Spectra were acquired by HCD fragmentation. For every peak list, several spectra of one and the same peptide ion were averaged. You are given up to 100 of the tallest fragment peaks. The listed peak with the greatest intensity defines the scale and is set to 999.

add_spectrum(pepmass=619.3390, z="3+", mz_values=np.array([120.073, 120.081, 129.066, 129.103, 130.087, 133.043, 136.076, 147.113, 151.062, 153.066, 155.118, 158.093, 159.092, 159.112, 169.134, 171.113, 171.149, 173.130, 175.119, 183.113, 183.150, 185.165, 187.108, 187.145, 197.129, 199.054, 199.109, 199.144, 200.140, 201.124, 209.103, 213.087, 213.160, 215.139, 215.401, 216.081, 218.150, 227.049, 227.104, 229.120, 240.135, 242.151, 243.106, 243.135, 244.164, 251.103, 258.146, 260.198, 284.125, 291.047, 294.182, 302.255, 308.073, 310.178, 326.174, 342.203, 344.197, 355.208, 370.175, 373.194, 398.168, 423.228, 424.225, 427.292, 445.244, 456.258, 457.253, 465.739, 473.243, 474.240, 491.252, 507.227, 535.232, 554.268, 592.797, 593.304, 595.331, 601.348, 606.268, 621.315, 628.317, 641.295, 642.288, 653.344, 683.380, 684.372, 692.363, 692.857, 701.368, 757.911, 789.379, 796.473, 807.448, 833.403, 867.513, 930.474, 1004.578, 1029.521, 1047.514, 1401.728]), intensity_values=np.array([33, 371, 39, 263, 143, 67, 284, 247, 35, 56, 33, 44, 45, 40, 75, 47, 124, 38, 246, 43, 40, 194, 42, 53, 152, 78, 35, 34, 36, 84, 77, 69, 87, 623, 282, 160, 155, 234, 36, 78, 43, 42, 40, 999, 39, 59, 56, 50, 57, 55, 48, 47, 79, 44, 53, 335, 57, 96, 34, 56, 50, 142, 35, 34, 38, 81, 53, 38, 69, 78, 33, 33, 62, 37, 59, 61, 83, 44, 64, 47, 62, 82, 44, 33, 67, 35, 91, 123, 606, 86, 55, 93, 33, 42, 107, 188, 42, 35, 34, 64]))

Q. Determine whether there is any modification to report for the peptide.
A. No modification to report.

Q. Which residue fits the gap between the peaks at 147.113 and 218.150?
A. Gap of 71.037 observed, consistent with residue mass 71.037 for alanine (A).

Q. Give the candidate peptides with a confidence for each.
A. LEVIPDANHALNITHAK [99%]

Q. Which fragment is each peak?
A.
147.113	y_1
218.150	y_2
355.208	y_3
456.258	y_4
683.380	y_6
796.473	y_7
867.513	y_8
595.331	y_11^2+
1401.728	y_13
701.368	y_13^2+
757.911	y_14^2+
807.448	y_15^2+
243.135	b_2
342.203	b_3
129.103	y_1-18
130.087	y_1-17
200.140	y_2-18
201.124	y_2-17
692.857	y_13-17^2+
692.363	b_13-17^2+
215.139	a_2
185.165	int(VI-28)
209.103	int(HA)
213.087	int(PD)
213.160	int(VI)
229.120	int(EV)
284.125	int(PDA)
326.174	int(IPD)
398.168	int(PDAN)
535.232	int(PDANH)
606.268	int(PDANHA)
457.253	y_4 isotope
684.372	y_6 isotope

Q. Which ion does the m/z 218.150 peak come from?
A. The signal at m/z 218.150 corresponds to y_2, namely the last 2 residues (AK), charge 1+.

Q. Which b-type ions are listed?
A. b2 and b3.